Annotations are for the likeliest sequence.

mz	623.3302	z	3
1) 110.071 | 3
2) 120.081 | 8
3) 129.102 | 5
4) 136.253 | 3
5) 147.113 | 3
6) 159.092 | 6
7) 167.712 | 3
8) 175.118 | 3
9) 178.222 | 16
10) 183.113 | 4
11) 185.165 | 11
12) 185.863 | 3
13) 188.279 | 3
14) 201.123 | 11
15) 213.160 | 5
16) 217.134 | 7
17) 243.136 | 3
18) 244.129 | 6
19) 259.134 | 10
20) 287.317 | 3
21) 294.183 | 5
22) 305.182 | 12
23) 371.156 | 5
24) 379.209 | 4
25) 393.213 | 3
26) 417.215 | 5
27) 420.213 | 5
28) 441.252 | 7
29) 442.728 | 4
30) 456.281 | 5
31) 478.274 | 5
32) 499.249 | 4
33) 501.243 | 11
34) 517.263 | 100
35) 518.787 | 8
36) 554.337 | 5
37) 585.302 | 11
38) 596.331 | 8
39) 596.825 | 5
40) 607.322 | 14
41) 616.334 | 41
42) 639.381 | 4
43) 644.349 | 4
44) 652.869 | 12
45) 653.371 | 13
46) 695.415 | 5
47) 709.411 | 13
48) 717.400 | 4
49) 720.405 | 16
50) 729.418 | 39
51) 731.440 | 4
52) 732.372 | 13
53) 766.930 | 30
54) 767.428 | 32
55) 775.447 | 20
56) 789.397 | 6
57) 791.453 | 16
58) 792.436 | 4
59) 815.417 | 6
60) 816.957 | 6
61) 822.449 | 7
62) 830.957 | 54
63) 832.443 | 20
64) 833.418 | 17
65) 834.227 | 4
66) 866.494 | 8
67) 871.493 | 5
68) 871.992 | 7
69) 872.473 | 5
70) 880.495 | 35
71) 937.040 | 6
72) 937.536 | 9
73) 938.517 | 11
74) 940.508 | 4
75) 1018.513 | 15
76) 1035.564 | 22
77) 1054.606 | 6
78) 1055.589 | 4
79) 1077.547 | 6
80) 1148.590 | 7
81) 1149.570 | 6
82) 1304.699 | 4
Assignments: 120.081: Imm-F, 175.118: y1, 379.209: y3, 417.215: b7²⁺, 478.274: y4, 585.302: b5, 607.322: y5, 720.405: y6, 732.372: b6, 791.453: y7, 815.417: b7-H2O, 833.418: b7, 938.517: y8, 1035.564: y9, 1077.547: b9, 1148.590: b10
Ranking: {"RDALEFTPFAIEVGFR": "99%"}
Modified residues: none
Calculated monoisotopic mass: 1866.9628 Da
Precursor mass error: +3.2 ppm
Share of listed intensity explained: 18%
Bonds covered: 10 of 15
Probable co-eluting peptide: KDIVTNNGVIHLIDQVLVPDSAK, charge 4, m/z 622.85; its peaks: 147.113: y1, 244.129: b2, 305.182: y3, 420.213: y4, 456.281: b4, 517.263: y5, 616.334: y6, 729.418: y7

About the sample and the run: The proteins had been digested by trypsin. Acquired on Orbitrap Fusion Lumos with HCD.